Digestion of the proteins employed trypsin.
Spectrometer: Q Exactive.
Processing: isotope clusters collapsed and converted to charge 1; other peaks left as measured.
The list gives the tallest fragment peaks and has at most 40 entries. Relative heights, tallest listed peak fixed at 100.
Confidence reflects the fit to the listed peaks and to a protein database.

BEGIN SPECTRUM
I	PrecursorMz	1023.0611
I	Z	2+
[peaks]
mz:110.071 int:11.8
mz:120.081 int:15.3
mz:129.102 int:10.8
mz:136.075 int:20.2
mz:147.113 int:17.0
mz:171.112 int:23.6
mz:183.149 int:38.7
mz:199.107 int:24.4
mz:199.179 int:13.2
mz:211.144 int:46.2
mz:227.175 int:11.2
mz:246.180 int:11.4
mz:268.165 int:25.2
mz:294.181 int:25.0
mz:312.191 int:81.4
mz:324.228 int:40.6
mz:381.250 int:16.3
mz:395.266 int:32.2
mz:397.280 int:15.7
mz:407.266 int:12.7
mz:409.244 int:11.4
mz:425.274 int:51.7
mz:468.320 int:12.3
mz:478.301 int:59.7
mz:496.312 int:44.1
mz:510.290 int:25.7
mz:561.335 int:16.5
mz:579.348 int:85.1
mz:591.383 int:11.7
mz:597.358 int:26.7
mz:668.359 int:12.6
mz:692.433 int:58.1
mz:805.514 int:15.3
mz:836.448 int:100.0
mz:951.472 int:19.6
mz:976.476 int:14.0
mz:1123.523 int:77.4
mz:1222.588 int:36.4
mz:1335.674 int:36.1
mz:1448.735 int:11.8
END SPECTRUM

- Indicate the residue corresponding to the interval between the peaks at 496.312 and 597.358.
  With a residue mass of 101.048, threonine (T) matches the gap of 101.046.

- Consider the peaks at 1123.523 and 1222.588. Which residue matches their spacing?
  That is a gap of 99.065, so it matches valine (V) (residue mass 99.068).

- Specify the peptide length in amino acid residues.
  20 residues.

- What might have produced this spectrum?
  TPILATILVGDDPASATYVK - confident

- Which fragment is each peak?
  147.113 (y1), 246.180 (y2), 409.244 (y3), 510.290 (y4), 668.359 (y6), 836.448 (y8), 951.472 (y9), 1123.523 (y11), 1222.588 (y12), 1335.674 (y13), 199.107 (b2), 312.191 (b3), 425.274 (b4), 496.312 (b5), 597.358 (b6), 129.102 (y1-H2O), 294.181 (b3-H2O), 407.266 (b4-H2O), 478.301 (b5-H2O), 579.348 (b6-H2O), 692.433 (b7-H2O), 805.514 (b8-H2O), 171.112 (a2), 397.280 (a4), 468.320 (a5), 183.149 (internal PI-CO), 199.179 (internal IL-CO), 211.144 (internal PI), 227.175 (internal IL), 324.228 (internal PIL), 395.266 (internal PILA), 136.075 (immonium Y)

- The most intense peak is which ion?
  m/z 836.448 is due to y8, that is, the last 8 residues (PASATYVK), charge 1+.

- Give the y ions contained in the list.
  y1, y2, y3, y4, y6, y8, y9, y11, y12 and y13.

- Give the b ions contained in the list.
  b2, b3, b4, b5 and b6.